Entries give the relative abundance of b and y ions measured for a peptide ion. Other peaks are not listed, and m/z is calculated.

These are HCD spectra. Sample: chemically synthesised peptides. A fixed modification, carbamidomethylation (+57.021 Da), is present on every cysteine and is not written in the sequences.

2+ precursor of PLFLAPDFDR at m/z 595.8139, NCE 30
[175.119,130] "y1";
[211.144,729] "b2";
[325.151,20] "y5^2+";
[358.213,509] "b3";
[360.669,20] "y6^2+";
[437.214,200] "y3";
[471.297,150] "b4";
[542.334,100] "b5";
[649.294,809] "y5";
[720.331,689] "y6";
[833.415,559] "y7";
[980.484,999] "y8";
[1093.568,190] "y9"

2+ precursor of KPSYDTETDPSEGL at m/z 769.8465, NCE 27
[132.102,100] "y1";
[189.123,240] "y2";
[226.155,30] "b2";
[313.187,10] "b3";
[318.166,80] "y3";
[405.198,30] "y4";
[476.250,40] "b4";
[502.251,529] "y5";
[519.225,60] "b9^2+";
[567.751,70] "b10^2+";
[591.277,70] "b5";
[611.267,70] "b11^2+";
[617.278,60] "y6";
[675.788,140] "b12^2+";
[692.325,40] "b6";
[704.299,150] "b13^2+";
[718.325,10] "y7";
[821.368,110] "b7";
[847.368,10] "y8";
[922.415,150] "b8";
[1037.442,999] "b9";
[1134.495,40] "b10";
[1221.527,230] "b11";
[1350.570,190] "b12";
[1407.591,70] "b13"

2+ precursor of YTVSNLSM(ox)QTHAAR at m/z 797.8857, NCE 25
[175.119,159] "y1";
[246.156,223] "y2";
[265.118,191] "b2";
[317.193,287] "y3";
[454.252,372] "y4";
[555.300,170] "y5";
[572.780,128] "y10^2+";
[616.296,946] "y11^2+";
[665.830,988] "y12^2+";
[678.346,181] "b6";
[683.358,191] "y6";
[716.354,340] "y13^2+";
[917.426,999] "y8";
[1030.510,330] "y9";
[1144.553,414] "y10";
[1231.585,617] "y11";
[1420.653,128] "b13"

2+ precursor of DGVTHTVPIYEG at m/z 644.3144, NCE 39
[205.082,182] "y2";
[272.124,127] "b3";
[368.145,145] "y3";
[373.172,54] "b4";
[404.203,54] "b8^2+";
[510.231,345] "b5";
[611.278,890] "b6";
[710.347,999] "b7";
[807.400,218] "b8";
[920.484,363] "b9"

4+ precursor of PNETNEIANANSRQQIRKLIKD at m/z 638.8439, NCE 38
[134.045,240] "y1";
[212.103,679] "b2";
[262.140,390] "y2";
[341.146,340] "b3";
[375.224,40] "y3";
[442.193,70] "b4";
[556.236,140] "b5";
[561.992,20] "y14^3+";
[585.671,80] "y15^3+";
[623.366,40] "y16^3+";
[666.380,40] "y17^3+";
[685.279,220] "b6";
[704.394,30] "y18^3+";
[726.717,40] "b19^3+";
[738.077,40] "y19^3+";
[749.944,80] "y12^2+";
[785.463,230] "y13^2+";
[842.484,420] "y14^2+";
[878.003,999] "y15^2+";
[934.545,350] "y16^2+";
[999.066,210] "y17^2+";
[1056.088,130] "y18^2+";
[1106.611,100] "y19^2+"